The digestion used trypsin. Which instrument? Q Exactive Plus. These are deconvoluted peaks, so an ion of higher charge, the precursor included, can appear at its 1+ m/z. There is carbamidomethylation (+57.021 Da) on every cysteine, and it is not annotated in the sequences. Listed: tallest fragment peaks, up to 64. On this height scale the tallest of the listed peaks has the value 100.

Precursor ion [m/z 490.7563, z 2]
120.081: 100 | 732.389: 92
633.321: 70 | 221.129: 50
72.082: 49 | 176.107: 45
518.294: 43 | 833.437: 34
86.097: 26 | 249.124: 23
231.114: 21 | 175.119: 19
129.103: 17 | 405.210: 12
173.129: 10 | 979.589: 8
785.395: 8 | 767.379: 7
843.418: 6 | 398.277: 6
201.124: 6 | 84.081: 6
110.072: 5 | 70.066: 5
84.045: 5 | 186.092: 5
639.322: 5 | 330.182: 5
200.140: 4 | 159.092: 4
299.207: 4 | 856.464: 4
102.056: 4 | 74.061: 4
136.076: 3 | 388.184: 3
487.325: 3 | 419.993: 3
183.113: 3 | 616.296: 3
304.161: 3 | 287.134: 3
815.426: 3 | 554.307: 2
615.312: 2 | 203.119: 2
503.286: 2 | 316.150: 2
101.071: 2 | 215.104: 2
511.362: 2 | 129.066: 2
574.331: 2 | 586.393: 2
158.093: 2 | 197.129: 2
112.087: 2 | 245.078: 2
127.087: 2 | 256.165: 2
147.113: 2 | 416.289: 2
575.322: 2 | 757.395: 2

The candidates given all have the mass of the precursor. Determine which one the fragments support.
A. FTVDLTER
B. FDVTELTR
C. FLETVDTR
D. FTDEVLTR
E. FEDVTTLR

Answer: A
Matched b and y ions by option: 8 for A, 3 for B, 2 for C, 4 for D and 2 for E.

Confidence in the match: secure
Fragment matches:
ion	m/z
y1	175.12
y2	304.16
y3	405.21
y4	518.29
y5	633.32
y6	732.39
y7	833.44
b2	249.12
y1-NH3	158.09
y2-NH3	287.13
y3-NH3	388.18
y5-H2O	615.31
y5-NH3	616.30
y7-H2O	815.43
b2-H2O	231.11
b3-H2O	330.18
a2	221.13
int(TV-CO)	173.13
int(TV-H2O)	183.11
int(TV)	201.12
int(VD)	215.10
int(TVD)	316.15
Imm-V	72.08
Imm-T	74.06
Imm-E-H2O	84.05
Imm-L/I	86.10
Imm-E	102.06
Imm-R-NH3	112.09
Imm-F	120.08